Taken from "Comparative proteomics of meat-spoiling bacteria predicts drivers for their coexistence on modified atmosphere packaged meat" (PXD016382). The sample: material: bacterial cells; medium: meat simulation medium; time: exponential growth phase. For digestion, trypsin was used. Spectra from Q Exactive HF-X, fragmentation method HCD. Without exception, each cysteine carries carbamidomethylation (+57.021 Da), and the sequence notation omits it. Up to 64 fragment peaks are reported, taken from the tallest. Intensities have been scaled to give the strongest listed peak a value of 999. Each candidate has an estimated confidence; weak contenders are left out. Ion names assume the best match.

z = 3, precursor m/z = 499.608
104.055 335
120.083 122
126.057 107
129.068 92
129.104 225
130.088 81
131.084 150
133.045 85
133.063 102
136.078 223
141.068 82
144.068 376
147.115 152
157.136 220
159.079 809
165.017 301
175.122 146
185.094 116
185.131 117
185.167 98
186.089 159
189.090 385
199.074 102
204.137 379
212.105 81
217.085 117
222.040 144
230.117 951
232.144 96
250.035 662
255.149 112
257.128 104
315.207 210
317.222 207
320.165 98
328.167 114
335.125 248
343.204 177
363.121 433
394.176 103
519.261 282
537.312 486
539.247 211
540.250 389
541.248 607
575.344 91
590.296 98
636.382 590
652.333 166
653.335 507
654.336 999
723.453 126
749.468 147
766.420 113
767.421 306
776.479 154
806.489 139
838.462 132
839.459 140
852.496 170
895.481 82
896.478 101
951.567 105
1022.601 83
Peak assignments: 175.122 [y1 +R]; 232.144 [y2 +G]; 519.261 [y5 +GTE]; 590.296 [y6 +A]; 776.479 [b7]; 185.167 [a2]; 104.055 [M immonium]
Best match: VIVHVIDMAGTEGR
Conf.: 0.90
PTMs: none | Formula: C64H109N19O20S | Matched intensity: 8% | Bonds covered: 5 of 13 | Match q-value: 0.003 | Residues whose order the peaks leave open: V1-D7, G10-E12